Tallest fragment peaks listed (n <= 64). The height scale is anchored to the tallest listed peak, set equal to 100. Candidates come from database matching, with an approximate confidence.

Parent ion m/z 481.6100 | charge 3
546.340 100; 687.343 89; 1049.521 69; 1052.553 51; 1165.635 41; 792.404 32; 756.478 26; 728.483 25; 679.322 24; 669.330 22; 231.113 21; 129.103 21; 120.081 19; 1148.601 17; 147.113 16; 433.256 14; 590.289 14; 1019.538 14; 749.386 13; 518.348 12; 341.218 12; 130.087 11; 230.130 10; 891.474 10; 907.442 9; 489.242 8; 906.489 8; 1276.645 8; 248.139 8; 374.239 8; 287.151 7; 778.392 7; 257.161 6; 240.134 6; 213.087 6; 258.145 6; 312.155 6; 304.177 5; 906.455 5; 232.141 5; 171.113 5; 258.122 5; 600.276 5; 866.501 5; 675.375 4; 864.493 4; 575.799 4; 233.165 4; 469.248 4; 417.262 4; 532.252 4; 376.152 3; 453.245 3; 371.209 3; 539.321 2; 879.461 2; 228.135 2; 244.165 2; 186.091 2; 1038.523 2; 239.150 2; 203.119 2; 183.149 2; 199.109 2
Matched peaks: y(2) 232.141; b(3) 433.256; y(4) 489.242; a(4) 518.348; b(4) 546.340; y(5) 590.289; y(6)-H2O 669.330; y(6) 687.343; a(6) 728.483; b(6) 756.478; y(8)-H2O 879.461
Proposed sequence: RIYIPLPTQEGR
Confidence in the match: 99%
Formula: C65H107N19O18; Matched intensity: 37%; Order not shown by the fragments: R1-Y3, P5-L6, Q9-E10, G11-R12

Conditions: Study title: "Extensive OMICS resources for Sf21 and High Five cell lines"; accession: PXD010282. The study covers Spodoptera frugiperda and Trichoplusia ni. Sample details: strain: High Five; material: cells; extract: tryptic peptides, high pH reversed-phase prefractionated; method: MaxQuant Andromeda peak list, HCD FTMS. Digest: trypsin. Peaks come from MaxQuant's processed lists, in which most multiply charged fragments are given as 1+.